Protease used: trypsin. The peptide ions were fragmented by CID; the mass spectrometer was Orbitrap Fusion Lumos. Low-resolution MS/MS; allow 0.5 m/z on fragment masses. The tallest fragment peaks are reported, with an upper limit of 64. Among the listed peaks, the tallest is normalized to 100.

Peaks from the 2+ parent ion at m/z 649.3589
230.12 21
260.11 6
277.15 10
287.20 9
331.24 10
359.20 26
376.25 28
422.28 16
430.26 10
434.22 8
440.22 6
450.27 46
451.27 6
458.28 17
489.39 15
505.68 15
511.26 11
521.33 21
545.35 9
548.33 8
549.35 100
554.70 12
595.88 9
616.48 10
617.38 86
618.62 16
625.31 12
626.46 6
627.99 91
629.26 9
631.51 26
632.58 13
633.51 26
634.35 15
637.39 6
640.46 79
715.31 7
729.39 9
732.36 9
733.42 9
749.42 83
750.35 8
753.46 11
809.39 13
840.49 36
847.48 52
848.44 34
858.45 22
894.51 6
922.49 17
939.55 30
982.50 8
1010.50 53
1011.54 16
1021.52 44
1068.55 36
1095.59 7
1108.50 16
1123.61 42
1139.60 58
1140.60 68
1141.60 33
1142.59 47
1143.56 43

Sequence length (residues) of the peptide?
Number of residues: 9.

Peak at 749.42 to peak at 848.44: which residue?
gap=99.02; residue=valine (V); residue mass=99.07

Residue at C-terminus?
That is arginine (R).

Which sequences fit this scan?
(tmt)-GYVPSNYIR
Assignment confidence: firm

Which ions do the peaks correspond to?
287.20  b(1)
422.28  a(2)
434.22  y(3)-NH3
450.27  b(2)
451.27  y(3)
521.33  a(3)
548.33  y(4)-NH3
549.35  b(3)
640.46  parent-H2O²⁺
715.31  b(5)-H2O
732.36  y(6)-NH3
733.42  b(5)
749.42  y(6)
750.35  y(6) M+1
847.48  b(6)
848.44  y(7)
982.50  a(7)
1010.50  b(7)
1011.54  y(8)
1095.59  a(8)
1123.61  b(8)

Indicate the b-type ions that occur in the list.
b1, b2, b3, b5, b6, b7 and b8.